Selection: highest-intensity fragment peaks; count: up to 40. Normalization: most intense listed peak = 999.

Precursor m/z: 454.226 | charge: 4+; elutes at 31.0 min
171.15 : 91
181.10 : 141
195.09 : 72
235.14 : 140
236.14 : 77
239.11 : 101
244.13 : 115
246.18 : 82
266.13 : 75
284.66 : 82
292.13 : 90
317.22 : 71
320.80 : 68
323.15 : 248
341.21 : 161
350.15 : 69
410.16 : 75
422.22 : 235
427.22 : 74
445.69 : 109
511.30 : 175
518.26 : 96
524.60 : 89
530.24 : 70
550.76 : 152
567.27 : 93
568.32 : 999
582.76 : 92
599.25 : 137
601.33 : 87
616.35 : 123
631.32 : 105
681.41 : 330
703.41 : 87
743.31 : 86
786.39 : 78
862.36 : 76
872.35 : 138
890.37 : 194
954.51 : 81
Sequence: SGVYQHTSGSELGGHAVK (confidence 90%)
Mods: none
Chemical formula: C77H120N24O27
Calculated mass: 1812.8755 Da
Share of listed intensity explained: 54%
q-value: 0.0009
Protein: Cathepsin B (BV898_11902, A0A1W0WFF1)
Protein's organism: Hypsibius exemplaris
Observed mass: 1812.875 Da
Fragment matches: 246.18 -> y2 +VK, 317.22 -> y3 +A, 511.30 -> y5 +GH, 568.32 -> y6 +G, 284.66 -> y6^2, 681.41 -> y7 +L, 341.21 -> y7^2, 954.51 -> y10 +GSE, 427.22 -> y13^3 +HTS, 244.13 -> b3 +SGV, 631.32 -> y13-H2O^2, 195.09 -> int GH, 239.11 -> int HT, 266.13 -> int QH, 292.13 -> int YQ, 323.15 -> int GGHA, 530.24 -> int YQHT

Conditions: Organisms in this study: Ramazzottius varieornatus and Hypsibius exemplaris. Sample conditions: material: storage cells; treatment: starved 48 h. The peptides come from proteins digested with trypsin. These are HCD spectra acquired on Orbitrap Exploris 480.